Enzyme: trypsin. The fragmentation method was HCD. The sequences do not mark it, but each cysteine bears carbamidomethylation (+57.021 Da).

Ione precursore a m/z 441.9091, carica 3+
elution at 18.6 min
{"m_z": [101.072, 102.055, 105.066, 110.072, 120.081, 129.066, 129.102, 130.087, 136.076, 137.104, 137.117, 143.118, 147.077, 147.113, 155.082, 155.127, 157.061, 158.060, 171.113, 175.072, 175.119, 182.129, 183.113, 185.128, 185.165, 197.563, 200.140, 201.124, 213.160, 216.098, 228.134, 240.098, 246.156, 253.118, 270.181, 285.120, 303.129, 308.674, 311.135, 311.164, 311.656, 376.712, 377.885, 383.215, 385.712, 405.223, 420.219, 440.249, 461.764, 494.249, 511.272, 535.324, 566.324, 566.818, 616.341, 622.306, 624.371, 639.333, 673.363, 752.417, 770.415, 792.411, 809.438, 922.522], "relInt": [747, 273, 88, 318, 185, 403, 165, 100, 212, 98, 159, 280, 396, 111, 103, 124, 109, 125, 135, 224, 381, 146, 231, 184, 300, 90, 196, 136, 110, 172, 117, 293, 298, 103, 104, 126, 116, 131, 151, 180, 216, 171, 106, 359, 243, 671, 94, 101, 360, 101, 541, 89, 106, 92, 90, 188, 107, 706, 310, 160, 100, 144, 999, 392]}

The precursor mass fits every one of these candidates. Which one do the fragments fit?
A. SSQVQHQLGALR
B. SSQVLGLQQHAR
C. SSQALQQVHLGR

SSQVLGLQQHAR (B). Matched b and y ions: 5 for A, 13 for B and 3 for C.

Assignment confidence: 0.99
Marked peaks: y1 = 175.12; y2 = 246.16; y3 = 383.22; y4 = 511.27; y5 = 639.33; y6 = 752.42; y6²⁺ = 376.71; y7 = 809.44; y7²⁺ = 405.22; y8 = 922.52; y8²⁺ = 461.76; b2 = 175.07; b3 = 303.13; y4-NH3 = 494.25; y5-NH3 = 622.31; y5-NH3²⁺ = 311.66; y7-NH3 = 792.41; y10-NH3²⁺ = 566.82; b2-H2O = 157.06; b3-H2O = 285.12; a2 = 147.08; int LG-CO = 143.12; int LG = 171.11; int VL-CO = 185.17; int QV-CO = 200.14; int VL = 213.16; int SQ = 216.10; int QV = 228.13; int VLG = 270.18; imm. Q = 101.07; imm. H = 110.07